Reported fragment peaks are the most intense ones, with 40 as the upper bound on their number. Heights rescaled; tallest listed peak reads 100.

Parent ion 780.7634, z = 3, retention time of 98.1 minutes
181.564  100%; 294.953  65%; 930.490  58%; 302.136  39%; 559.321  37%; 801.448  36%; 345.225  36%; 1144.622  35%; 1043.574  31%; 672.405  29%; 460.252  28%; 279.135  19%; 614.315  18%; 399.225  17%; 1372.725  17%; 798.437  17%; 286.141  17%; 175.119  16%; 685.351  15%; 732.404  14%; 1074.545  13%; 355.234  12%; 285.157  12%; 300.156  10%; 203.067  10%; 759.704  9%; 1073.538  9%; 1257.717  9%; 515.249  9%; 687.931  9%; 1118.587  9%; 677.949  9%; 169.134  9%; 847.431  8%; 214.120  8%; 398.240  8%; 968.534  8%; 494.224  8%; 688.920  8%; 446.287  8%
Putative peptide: SDVVNVAIK(ac)DLTLEELVDK(ac)R
Conf.: 0.90
Other possibilities: n/a
Calculated monoisotopic mass: 2339.2584 Da
Matched intensity: 63%
Bonds covered: 17 of 19
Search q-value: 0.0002
Protein match: Helicase SEN1 (SEN1, Q00416)
Species: Saccharomyces cerevisiae
Precursor neutral mass: 2339.268 Da
Marked peaks: 930.490: y7 | 302.136: b3 | 559.321: y4 | 801.448: y6 | 345.225: y2 | 1144.622: y9 | 1043.574: y8 | 672.405: y5 | 460.252: y3 | 614.315: b6 | 399.225: internal IK(ac)D | 1372.725: y11 | 798.437: b8 | 286.141: internal K(ac)D | 175.119: y1 | 685.351: b7 | 355.234: internal AIK(ac) | 285.157: internal NVA | 203.067: b2 | 1257.717: y10 | 515.249: b5 | 214.120: internal VN | 398.240: internal NVAI | 968.534: b9

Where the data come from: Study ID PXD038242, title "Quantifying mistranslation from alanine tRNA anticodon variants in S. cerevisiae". Taxonomy: Saccharomyces cerevisiae. Sample conditions: material: cells; medium: medium lacking leucine and uracil. The peptides result from digestion with trypsin. Instrument used: Orbitrap Eclipse. Fragmentation used: HCD.